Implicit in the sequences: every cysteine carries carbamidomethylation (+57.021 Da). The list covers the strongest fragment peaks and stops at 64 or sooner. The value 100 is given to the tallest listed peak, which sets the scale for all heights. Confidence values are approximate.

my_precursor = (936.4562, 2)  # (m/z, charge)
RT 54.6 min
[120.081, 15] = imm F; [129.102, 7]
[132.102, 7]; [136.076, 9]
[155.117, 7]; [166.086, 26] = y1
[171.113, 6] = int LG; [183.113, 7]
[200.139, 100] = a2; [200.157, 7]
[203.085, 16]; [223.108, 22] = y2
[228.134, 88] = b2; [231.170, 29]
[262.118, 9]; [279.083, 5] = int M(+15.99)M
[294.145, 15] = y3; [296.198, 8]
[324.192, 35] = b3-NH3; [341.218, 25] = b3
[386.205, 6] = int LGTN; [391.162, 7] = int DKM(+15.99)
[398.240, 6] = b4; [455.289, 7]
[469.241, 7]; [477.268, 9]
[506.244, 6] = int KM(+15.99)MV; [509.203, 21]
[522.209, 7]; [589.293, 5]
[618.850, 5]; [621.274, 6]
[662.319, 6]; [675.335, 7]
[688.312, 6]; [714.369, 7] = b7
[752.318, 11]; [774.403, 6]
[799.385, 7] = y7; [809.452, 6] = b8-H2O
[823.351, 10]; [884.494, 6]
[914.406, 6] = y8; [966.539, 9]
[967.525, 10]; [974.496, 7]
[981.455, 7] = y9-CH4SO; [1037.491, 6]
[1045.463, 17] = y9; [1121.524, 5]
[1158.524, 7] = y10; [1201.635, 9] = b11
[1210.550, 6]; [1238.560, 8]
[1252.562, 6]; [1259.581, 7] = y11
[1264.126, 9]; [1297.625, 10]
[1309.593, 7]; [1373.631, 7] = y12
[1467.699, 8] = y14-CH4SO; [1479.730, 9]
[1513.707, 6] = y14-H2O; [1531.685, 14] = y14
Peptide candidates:
  NILGTNTIMDKM(+15.99)MVAGF, 0.60
  NILGTNTIMDKMM(+15.99)VAGF, 0.40
Source protein: Heterogeneous nuclear ribonucleoprotein U (HNRNPU, Q00839); Position in protein: 526-542; Neutral mass: 1870.898 Da

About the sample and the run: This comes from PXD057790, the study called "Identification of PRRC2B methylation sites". Sample origin: Homo sapiens. Experimental condition: strain: HEK 293T; extract: chymotrypsin digest. The peptides result from digestion with chymotrypsin. Measured on Q Exactive (HCD).